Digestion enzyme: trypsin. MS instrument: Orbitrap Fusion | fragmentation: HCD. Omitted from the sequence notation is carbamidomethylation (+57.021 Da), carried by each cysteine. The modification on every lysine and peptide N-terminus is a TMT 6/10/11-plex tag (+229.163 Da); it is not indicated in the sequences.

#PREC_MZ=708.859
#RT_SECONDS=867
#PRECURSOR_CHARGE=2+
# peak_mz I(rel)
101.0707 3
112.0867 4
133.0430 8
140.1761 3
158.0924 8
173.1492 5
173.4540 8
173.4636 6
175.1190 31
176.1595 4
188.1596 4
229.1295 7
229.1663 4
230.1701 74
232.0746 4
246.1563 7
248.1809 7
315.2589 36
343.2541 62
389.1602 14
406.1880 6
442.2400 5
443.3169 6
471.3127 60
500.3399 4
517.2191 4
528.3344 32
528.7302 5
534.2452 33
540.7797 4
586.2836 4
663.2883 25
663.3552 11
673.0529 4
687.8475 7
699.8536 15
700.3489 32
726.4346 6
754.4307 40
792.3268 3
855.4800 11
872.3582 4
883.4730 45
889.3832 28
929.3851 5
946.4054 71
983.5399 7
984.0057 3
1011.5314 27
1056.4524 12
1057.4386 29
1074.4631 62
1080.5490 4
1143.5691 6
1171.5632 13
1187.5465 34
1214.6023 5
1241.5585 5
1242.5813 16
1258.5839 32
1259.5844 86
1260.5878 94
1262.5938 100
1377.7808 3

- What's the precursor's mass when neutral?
  A neutral mass of 1415.703 Da follows from (m/z − 1.00728) × 2.

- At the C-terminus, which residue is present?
  R = arginine.

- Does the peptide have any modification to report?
  No reportable modification.

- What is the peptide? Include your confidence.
    LQGPEEQCAR [99%]

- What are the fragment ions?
  175.1190 → y(1)+
246.1563 → y(2)+
406.1880 → y(3)+
534.2452 → y(4)+
663.2883 → y(5)+
792.3268 → y(6)+
889.3832 → y(7)+
946.4054 → y(8)+
1074.4631 → y(9)+
343.2541 → b(1)+
471.3127 → b(2)+
528.3344 → b(3)+
754.4307 → b(5)+
883.4730 → b(6)+
1011.5314 → b(7)+
1171.5632 → b(8)+
158.0924 → y(1)-NH3+
229.1295 → y(2)-NH3+
389.1602 → y(3)-NH3+
517.2191 → y(4)-NH3+
872.3582 → y(7)-NH3+
929.3851 → y(8)-NH3+
1056.4524 → y(9)-H2O+
1057.4386 → y(9)-NH3+
528.7302 → y(9)-H2O++
315.2589 → a(1)+
443.3169 → a(2)+
500.3399 → a(3)+
726.4346 → a(5)+
855.4800 → a(6)+
983.5399 → a(7)+
1143.5691 → a(8)+
699.8536 → precursor-H2O++
700.3489 → precursor-NH3++
232.0746 → internal CA
101.0707 → immonium Q
112.0867 → immonium R-NH3
133.0430 → immonium C(cam)
230.1701 → tag ion

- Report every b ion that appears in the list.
  b1, b2, b3, b5, b6, b7 and b8.

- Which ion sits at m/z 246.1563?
  m/z 246.1563 represents y(2)+, namely the last 2 residues (AR), charge 1+.

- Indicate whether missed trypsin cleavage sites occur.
  No missed cleavages.

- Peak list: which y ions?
  y1, y2, y3, y4, y5, y6, y7, y8 and y9.